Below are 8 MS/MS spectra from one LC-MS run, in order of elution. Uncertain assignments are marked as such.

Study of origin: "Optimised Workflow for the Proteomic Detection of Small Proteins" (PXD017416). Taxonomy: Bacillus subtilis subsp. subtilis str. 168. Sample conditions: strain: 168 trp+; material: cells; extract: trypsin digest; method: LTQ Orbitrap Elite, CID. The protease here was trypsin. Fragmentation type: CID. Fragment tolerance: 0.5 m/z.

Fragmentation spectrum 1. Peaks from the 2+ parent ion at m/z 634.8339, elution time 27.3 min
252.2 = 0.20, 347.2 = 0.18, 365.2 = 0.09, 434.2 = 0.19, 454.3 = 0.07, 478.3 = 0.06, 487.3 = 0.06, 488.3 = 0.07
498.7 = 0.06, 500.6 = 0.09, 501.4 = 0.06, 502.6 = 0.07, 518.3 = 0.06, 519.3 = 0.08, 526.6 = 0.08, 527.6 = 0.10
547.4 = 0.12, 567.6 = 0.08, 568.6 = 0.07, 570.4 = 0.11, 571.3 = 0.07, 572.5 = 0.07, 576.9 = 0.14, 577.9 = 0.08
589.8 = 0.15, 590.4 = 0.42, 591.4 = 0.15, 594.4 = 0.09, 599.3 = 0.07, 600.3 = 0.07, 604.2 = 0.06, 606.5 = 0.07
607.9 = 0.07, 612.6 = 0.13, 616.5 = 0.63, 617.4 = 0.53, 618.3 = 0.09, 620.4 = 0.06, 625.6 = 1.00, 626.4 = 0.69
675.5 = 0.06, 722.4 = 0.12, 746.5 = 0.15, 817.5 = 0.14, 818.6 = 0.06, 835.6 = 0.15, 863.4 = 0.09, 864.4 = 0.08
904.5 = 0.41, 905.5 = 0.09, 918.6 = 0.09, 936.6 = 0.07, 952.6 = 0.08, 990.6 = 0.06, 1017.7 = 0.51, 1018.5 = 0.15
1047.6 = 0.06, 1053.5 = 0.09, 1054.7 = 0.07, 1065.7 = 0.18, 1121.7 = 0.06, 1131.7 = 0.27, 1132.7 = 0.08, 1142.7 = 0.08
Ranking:
1. HNLSAAQLTEK[Carbamidomethyl]: 0.45
2. HNLSAAQLTE[Carbamidomethyl]K: 0.30
What each peak is, assuming the first: {"b2+": 252.2, "b3-H2O+": 347.2, "b3+": 365.2, "y3+ or b4-H2O+": 434.2, "y4+": 547.4, "b6+": 594.4, "precursor-H2O++": 625.6, "y5+": 675.5, "b7+": 722.4, "y6+": 746.5, "y7+": 817.5, "b8+": 835.6, "y8+": 904.5, "y8+ isotope": 905.5, "b9-H2O+": 918.6, "b9+": 936.6, "y9+": 1017.7, "y9+ isotope": 1018.5, "b10-H2O+": 1047.6, "b10+": 1065.7, "y10+": 1131.7, "y10+ isotope": 1132.7}

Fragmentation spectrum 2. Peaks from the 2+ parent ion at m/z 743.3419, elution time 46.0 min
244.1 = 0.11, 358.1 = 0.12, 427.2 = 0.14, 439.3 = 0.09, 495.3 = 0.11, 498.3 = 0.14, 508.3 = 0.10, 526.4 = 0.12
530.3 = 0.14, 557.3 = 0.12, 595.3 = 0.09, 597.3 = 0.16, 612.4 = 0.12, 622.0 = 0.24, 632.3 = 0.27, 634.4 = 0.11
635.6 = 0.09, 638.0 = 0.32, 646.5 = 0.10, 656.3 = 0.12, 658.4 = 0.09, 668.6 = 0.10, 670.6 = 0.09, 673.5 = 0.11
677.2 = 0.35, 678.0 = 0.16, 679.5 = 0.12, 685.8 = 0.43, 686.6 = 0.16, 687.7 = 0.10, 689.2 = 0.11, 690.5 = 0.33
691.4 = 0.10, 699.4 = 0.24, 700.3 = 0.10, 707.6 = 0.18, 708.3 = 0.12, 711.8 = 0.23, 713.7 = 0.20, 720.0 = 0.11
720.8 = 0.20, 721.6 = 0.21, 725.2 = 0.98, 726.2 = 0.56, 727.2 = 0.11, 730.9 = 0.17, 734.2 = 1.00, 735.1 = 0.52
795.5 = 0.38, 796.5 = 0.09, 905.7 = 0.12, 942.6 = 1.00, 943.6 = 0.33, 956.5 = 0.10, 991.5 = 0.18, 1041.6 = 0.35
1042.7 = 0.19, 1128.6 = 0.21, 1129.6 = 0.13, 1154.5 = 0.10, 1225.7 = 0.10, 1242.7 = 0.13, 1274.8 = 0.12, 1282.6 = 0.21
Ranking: none found

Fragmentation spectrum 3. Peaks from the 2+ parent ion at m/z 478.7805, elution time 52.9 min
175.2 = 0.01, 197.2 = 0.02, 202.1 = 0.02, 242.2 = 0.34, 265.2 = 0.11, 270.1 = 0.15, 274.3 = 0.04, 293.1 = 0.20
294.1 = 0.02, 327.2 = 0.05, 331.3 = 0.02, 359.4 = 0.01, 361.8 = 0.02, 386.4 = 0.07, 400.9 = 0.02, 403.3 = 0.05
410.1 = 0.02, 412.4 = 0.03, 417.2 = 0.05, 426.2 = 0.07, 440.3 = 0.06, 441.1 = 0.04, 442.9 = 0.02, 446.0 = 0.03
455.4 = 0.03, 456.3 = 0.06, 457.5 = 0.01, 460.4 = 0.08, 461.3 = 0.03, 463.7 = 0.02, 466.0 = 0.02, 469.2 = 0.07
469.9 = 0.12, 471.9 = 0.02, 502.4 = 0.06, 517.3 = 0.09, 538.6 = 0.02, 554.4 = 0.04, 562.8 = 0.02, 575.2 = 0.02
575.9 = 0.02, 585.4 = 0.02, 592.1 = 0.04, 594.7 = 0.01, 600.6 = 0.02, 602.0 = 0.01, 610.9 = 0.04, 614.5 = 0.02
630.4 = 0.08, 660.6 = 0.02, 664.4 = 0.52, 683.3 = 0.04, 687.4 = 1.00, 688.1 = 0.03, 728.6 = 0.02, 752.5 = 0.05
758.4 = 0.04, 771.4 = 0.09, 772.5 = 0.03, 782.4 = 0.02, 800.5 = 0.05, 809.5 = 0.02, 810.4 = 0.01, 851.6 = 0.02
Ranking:
1. [Carbamidomethyl]-VIGQVEVR: 0.90
From protein: Translation initiation factor IF-2 (infB, P17889)
What each peak is: {"y1+": 175.2, "a2+": 242.2, "b2+": 270.1, "y2+": 274.3, "b3+": 327.2, "y3+": 403.3, "b4+": 455.4, "precursor-H2O++": 469.9, "y4+": 502.4, "b5+": 554.4, "y5+": 630.4, "y6+": 687.4, "y7+": 800.5}

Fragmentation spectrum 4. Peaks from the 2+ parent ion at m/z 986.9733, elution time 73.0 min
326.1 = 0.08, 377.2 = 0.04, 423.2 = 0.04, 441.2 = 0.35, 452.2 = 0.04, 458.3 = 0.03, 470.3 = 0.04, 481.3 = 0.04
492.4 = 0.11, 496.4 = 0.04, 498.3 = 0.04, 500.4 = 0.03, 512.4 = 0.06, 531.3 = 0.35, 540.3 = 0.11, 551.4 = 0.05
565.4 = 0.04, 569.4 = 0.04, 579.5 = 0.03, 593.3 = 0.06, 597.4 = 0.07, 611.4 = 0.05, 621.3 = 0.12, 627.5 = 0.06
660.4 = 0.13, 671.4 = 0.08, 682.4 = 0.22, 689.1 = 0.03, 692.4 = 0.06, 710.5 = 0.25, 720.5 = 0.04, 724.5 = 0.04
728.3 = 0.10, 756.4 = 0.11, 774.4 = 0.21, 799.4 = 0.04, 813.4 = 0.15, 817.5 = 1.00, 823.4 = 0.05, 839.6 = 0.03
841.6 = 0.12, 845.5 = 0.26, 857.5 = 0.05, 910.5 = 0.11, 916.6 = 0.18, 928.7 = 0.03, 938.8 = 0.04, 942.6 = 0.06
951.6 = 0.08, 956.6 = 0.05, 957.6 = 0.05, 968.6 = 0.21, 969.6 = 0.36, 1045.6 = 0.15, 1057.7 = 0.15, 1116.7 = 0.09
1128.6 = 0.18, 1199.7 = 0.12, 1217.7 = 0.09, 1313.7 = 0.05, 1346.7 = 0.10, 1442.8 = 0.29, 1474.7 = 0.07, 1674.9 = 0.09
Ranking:
1. [Carbamidomethyl]-LQSLQETAEAANEPMQR: 0.75
What each peak is: {"b4-H2O+": 481.3, "y4+": 531.3, "b5+": 627.5, "y5+": 660.4, "b6+": 756.4, "y6+": 774.4, "b7-H2O+": 839.6, "y7+": 845.5, "b7+": 857.5, "b8-H2O+": 910.5, "y8+": 916.6, "b8+": 928.7, "y9+": 1045.6, "b9+": 1057.7, "y10+": 1116.7, "b10+": 1128.6, "b11+": 1199.7, "y11+": 1217.7, "b12+": 1313.7, "y12+": 1346.7, "b13+": 1442.8, "y13+": 1474.7, "y15+": 1674.9}

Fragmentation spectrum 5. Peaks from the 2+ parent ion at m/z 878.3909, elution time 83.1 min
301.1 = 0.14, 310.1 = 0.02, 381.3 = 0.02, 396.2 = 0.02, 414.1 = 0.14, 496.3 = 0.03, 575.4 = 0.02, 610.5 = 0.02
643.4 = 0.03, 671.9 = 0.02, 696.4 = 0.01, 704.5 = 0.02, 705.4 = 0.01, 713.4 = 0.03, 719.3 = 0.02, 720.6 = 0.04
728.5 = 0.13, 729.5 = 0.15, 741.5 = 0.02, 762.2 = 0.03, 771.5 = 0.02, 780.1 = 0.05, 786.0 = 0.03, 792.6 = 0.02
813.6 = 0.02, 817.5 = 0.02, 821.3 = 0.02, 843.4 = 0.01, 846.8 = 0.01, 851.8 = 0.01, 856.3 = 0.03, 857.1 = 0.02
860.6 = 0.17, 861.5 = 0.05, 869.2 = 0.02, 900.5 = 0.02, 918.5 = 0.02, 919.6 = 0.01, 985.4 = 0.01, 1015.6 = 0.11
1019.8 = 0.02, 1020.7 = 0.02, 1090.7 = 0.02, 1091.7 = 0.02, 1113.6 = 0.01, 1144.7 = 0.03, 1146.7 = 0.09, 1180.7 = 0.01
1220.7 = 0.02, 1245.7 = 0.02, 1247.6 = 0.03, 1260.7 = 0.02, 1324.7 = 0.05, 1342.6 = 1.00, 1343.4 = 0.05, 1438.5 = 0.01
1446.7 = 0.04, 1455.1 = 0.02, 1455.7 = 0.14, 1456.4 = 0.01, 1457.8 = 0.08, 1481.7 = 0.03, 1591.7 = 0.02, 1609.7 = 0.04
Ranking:
1. [Carbamidomethyl]-DQLPTEDEQFDAYK: 0.65
2. D[Carbamidomethyl]QLPTEDEQFDAYK: 0.05
What each peak is, assuming the first: {"b2+": 301.1, "y3+": 381.3, "b3+": 414.1, "y4+": 496.3, "y5+": 643.4, "y11++": 671.9, "a6+": 713.4, "y12++": 728.5, "y6+": 771.5, "b7+": 856.3, "y8+": 1015.6, "y9+": 1144.7, "b10+": 1260.7, "y11-H2O+": 1324.7, "y11+": 1342.6, "b12+": 1446.7, "y12+": 1455.7, "b13+": 1609.7}

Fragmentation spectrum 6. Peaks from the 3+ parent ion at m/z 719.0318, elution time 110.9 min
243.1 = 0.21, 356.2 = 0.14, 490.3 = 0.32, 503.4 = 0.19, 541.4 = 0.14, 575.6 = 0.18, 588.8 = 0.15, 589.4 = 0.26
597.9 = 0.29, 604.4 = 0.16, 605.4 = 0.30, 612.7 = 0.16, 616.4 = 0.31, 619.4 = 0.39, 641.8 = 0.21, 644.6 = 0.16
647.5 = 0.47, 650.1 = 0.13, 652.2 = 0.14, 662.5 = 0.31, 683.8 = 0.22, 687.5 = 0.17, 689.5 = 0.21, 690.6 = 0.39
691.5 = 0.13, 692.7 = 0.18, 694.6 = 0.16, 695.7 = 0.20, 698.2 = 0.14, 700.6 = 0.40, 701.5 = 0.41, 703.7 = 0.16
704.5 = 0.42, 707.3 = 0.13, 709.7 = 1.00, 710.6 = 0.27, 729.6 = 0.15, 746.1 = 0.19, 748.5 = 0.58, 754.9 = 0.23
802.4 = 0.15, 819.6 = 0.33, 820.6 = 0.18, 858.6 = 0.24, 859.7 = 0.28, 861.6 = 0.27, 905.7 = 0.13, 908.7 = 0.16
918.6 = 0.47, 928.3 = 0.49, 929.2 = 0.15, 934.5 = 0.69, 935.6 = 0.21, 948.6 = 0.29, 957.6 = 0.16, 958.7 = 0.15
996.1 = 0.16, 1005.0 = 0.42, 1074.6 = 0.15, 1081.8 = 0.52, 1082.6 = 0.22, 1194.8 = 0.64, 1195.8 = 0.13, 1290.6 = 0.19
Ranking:
1. [Carbamidomethyl]-KSELFPLSDYGLTEEEIK: 0.50
What each peak is: {"y9++": 541.4, "b10++": 619.4, "y5+": 647.5, "b5+": 662.5, "b12-H2O++": 695.7, "b12++": 704.5, "b13-H2O++": 746.1, "y6+": 748.5, "b13++": 754.9, "b14++": 819.6, "y7+": 861.6, "y8+": 918.6, "b16++": 948.6, "b17++": 1005.0, "b9+": 1074.6, "y9+": 1081.8, "y9+ isotope": 1082.6}

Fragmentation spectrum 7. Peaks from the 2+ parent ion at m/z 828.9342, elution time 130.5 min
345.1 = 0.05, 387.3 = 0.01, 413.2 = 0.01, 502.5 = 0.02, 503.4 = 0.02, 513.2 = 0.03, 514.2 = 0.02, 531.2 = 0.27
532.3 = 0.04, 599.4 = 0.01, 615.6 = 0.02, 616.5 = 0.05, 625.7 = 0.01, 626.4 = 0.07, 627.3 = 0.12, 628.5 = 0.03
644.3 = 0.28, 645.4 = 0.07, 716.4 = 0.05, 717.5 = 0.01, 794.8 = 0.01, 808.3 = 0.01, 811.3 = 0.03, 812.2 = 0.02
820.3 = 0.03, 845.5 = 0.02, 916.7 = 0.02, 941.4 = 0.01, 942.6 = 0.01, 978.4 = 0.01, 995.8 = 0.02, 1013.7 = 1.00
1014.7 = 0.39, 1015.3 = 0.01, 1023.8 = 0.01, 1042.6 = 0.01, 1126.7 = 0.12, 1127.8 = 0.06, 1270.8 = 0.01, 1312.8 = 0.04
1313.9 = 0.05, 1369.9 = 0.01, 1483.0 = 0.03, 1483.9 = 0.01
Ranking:
1. [Carbamidomethyl]-TGEWLPAETLDVIR: 0.65
2. TGE[Carbamidomethyl]WLPAETLDVIR: 0.05
What each peak is, assuming the first: {"b3+": 345.1, "y3+": 387.3, "a4+": 503.4, "b4-H2O+": 513.2, "b4+": 531.2, "b4+ isotope": 532.3, "y5+": 615.6, "a5+": 616.5, "b5-H2O+": 626.4, "b5-NH3+": 627.3, "b5-NH3+ isotope": 628.5, "b5+": 644.3, "b5+ isotope": 645.4, "y6+": 716.4, "y6+ isotope": 717.5, "precursor-H2O++": 820.3, "y8+": 916.7, "y9+": 1013.7, "y9+ isotope": 1014.7, "b9+": 1042.6, "y10+": 1126.7, "y10+ isotope": 1127.8, "y11+": 1312.8, "b13+": 1483.0, "b13+ isotope": 1483.9}

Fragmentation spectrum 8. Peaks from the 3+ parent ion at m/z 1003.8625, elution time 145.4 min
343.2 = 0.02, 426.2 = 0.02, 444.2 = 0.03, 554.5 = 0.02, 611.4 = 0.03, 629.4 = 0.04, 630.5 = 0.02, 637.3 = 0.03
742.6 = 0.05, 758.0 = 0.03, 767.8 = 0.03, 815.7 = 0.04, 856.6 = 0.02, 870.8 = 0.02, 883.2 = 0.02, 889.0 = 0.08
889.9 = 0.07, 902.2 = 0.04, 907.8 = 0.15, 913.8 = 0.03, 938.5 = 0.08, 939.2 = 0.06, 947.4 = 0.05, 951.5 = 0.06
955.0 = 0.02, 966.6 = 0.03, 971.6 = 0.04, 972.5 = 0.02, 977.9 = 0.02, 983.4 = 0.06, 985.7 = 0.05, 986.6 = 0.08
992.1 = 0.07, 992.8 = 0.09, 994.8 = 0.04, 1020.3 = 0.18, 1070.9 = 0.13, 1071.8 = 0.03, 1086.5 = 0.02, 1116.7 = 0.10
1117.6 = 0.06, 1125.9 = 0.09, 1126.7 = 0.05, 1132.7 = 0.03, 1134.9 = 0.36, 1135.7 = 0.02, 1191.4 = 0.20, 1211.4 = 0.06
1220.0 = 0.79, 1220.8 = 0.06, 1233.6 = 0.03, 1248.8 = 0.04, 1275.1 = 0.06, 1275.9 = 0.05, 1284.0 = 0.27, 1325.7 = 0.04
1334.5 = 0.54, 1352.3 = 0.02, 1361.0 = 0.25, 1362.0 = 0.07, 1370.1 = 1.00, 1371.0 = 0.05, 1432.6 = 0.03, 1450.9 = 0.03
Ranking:
1. [Carbamidomethyl]-TLATQGIQTYVFDELRPTPELSFAVR: 0.75
What each peak is: {"b3+": 343.2, "b4-H2O+": 426.2, "b4+": 444.2, "b6-H2O+": 611.4, "b6+": 629.4, "b6+ isotope": 630.5, "b7+": 742.6, "y13++": 758.0, "y15++": 889.0, "y24-H2O+++ or y24-NH3+++": 907.8, "y16++ or b16-H2O++": 938.5, "b9+": 971.6, "b9+ isotope": 972.5, "y17++": 1020.3, "y18++": 1070.9, "y10+": 1116.7, "y19-H2O++ or y19-NH3++": 1125.9, "y19++": 1134.9, "y20++": 1191.4, "y21++": 1220.0, "b11+": 1233.6, "y22++": 1284.0, "y23++": 1334.5, "y24-H2O++ or y24-NH3++": 1361.0, "y24++": 1370.1}